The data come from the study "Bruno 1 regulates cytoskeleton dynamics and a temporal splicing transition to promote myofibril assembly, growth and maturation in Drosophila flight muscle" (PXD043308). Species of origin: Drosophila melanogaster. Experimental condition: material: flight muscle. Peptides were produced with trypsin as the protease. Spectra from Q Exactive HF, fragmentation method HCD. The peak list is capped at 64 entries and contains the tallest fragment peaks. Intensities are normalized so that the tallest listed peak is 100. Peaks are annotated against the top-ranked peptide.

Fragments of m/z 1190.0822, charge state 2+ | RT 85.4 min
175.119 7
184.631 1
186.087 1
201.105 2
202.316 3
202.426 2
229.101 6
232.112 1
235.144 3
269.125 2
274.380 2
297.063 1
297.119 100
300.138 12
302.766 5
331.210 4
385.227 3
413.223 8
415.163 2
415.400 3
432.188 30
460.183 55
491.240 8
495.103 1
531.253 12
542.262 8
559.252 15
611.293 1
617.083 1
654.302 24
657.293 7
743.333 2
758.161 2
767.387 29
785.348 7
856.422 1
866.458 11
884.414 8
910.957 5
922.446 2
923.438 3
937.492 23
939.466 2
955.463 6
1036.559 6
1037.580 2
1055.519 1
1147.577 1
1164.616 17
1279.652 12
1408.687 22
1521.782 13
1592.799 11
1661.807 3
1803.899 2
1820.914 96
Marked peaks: 175.12 = y1 | 186.09 = int GQ | 201.11 = int PM-28 | 229.10 = int PM | 269.13 = a3 | 297.12 = b3 | 300.14 = int PMA | 331.21 = y3 | 413.22 = int PMAI | 432.19 = a4 | 460.18 = b4 | 491.24 = y4 | 531.25 = a5 | 542.26 = int PMAIE | 559.25 = b5 | 654.30 = y5 | 657.29 = int PMAIED | 767.39 = y6 | 866.46 = y7 | 910.96 = y16(2+) | 937.49 = y8 | 1036.56 = y9 | 1164.62 = y10 | 1279.65 = y11 | 1408.69 = y12 | 1521.78 = y13 | 1592.80 = y14 | 1803.90 = y16-17 | 1820.91 = y16
Peptide call: [Gln->pyro-Glu]-QGQYVPMAIEDQVAVIYC[Carbamidomethyl]GVR
Probability: 0.99
Other contenders: n/a
Modifications: cyclisation to pyroglutamate on the N-terminus and carbamidomethylation on C18 | Molecular formula: C105H163N27O32S2 | Error: +4.2 ppm | Intensity explained: 89% | Backbone bonds with an ion: 16 of 20 | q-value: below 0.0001 | Source protein: ATP synthase subunit alpha, mitochondrial (blw, P35381) | Position in protein: 472-492 | Organism: Drosophila melanogaster | Residues whose order the peaks leave open: Q1-Q3, P6-M7, G19-V20